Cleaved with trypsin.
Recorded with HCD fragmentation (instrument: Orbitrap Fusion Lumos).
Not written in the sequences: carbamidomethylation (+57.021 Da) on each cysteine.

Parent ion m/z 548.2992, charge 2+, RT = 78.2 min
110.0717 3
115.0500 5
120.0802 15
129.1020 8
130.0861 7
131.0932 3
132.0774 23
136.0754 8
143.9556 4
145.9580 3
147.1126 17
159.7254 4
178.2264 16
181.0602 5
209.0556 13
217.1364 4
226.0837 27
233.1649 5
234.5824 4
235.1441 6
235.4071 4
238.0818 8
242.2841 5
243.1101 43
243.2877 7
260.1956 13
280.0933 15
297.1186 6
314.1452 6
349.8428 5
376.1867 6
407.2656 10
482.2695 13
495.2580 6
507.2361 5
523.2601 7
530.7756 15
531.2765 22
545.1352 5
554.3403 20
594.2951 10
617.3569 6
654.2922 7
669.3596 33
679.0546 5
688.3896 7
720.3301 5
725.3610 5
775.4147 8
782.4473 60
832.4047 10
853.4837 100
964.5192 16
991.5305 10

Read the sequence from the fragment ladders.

Precursor: m/z 548.2992; charge: 2+; neutral mass: 1094.584 Da.

y fragments, read from the C-terminus, starting with one water and one proton (19.018):
y1 147.1126: +128.0948 = K
y2 260.1956: +113.0830 = L/I
y3 407.2656: +147.0700 = F
y4 554.3403: +147.0747 = F
y5 669.3596: +115.0193 = D
y6 782.4473: +113.0877 = L/I
y7 853.4837: +71.0364 = A
Last y -> MH+ (whole peptide): 242.11 = a gap that could be E + L/I, or N + Q

b series, reading in from the N-terminus, initial value a proton (1.007):
b2 243.1101: +242.1028 = a gap that could be N + Q
b3 314.1452: +71.0351 = A

Reading, N- to C-terminus: (242.1028 Da)ALDFFLK (unresolved stretches are given as masses). Mass does not tell L from I, so L stands for either.

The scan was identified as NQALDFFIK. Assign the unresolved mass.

242.1028 Da is NQ, whose residues add up to 242.102.
Its calculated mass is 1094.576 Da, and the precursor gives 1094.584.

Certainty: 99%
Fragment annotation:
mz,ion
120.0802,immonium F
129.1020,y1-H2O
130.0861,y1-NH3
147.1126,y1
226.0837,b2-NH3
243.1101,b2
260.1956,y2
297.1186,b3-NH3
314.1452,b3
376.1867,internal-LDF
407.2656,y3
482.2695,y8-H2O++
554.3403,y4
669.3596,y5
782.4473,y6
853.4837,y7
964.5192,y8-NH3